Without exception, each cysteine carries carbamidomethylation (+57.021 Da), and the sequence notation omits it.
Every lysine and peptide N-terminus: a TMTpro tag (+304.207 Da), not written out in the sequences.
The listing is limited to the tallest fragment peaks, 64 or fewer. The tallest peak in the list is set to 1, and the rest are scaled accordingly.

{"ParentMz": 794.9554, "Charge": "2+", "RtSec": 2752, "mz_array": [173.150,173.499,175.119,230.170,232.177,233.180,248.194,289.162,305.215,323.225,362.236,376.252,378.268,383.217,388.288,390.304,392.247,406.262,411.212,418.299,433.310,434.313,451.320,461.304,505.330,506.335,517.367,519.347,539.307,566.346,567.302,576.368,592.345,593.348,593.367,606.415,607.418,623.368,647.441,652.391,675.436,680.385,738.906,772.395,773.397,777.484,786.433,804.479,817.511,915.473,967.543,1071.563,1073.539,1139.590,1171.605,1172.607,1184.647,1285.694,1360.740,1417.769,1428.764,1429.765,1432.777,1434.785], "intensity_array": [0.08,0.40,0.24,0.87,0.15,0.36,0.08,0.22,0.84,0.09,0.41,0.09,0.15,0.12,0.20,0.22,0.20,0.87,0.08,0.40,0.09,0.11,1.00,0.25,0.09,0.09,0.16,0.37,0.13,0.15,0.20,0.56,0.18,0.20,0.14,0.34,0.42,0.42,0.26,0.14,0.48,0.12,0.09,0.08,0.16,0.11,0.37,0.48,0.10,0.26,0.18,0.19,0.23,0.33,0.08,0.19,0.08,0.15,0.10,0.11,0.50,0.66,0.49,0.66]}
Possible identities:
1. LVASAAPGSLEGGR (good, 90%)
Mods: only the fixed ones; Elemental formula: C62[13C]7H118N18[15N]2O22; Calculated monoisotopic mass: 1587.8905 Da; Precursor error: +3.6 ppm; Intensity explained: 20%; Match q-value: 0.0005; Protein: Synapse differentiation-inducing gene protein 1 (Syndig1, Q58DZ9); Protein positions: 53-66; Residues the ladder does not order: A3-S4, P7-E11
Matched peaks:
175.119  y1
289.162  y3
772.395  y8
1171.605  y13
418.299  b1
517.367  b2
675.436  b4
817.511  b6
390.304  a1
647.441  a4
786.433  p-NH3^2
305.215  intact tag

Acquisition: Biological source: Rattus norvegicus. Recorded for this sample: material: whole brain. Enzymatic digestion was performed using trypsin. Instrument = Orbitrap Fusion; fragmentation = HCD.